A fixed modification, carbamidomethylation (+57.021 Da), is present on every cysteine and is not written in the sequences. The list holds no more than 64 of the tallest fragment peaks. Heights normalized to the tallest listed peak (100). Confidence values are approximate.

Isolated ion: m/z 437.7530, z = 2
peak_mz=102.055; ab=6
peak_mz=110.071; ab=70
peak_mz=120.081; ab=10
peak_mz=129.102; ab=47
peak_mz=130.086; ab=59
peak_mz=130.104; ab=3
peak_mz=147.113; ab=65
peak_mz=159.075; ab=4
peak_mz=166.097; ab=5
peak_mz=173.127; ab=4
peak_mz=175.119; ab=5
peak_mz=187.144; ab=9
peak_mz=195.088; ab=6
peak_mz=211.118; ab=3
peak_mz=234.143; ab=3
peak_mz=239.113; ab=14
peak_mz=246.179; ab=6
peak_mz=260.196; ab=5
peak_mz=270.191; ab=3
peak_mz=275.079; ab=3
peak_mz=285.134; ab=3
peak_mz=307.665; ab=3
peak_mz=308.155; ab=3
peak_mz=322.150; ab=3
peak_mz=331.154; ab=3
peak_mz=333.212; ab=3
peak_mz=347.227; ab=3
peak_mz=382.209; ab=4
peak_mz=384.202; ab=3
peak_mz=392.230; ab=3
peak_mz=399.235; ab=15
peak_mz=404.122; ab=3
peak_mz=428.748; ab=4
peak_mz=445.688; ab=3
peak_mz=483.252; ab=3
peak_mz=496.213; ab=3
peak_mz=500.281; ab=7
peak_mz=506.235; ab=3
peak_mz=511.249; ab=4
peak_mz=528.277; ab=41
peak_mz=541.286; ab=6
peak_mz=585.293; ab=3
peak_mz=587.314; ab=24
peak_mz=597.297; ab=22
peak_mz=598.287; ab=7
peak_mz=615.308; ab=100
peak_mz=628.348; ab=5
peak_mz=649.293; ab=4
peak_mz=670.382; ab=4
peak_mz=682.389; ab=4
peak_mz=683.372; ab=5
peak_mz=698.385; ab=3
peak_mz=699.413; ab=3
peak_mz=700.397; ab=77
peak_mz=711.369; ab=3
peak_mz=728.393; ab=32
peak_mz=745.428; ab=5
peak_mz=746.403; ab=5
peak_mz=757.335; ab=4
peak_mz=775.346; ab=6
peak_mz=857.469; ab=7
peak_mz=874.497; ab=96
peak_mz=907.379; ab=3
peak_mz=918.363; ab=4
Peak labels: 147.113 is y1 +K, 260.196 is y2 +I, 347.227 is y3 +S, 270.191 is b2 +RL, 399.235 is b3 +E, 528.277 is b4 +E, 615.308 is b5 +S, 308.155 is b5^2, 728.393 is b6 +I, 129.102 is y1-18, 130.086 is y1-17, 382.209 is b3-17, 511.249 is b4-17, 597.297 is b5-18, 598.287 is b5-17, 711.369 is b6-17, 500.281 is a4, 587.314 is a5, 700.397 is a6, 428.748 is parent-18^2, 874.497 is parent, 102.055 is immonium E, 130.104 is y1-18+i
First choice: RLEESIK [0.99]
PTMs: none; Elemental formula: C37H67N11O13; Precursor error: -0.6 ppm; Intensity explained: 72%; Cleavages seen: 5 of 6; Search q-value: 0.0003; Precursor neutral mass: 873.491 Da; Order not fixed by the main ion series: R1-L2

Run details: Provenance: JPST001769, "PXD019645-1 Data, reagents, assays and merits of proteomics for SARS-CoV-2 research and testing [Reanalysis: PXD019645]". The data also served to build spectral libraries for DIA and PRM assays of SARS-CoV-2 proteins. Enzymatic digestion was performed using trypsin. Mass spectrometer used: Orbitrap Fusion Lumos.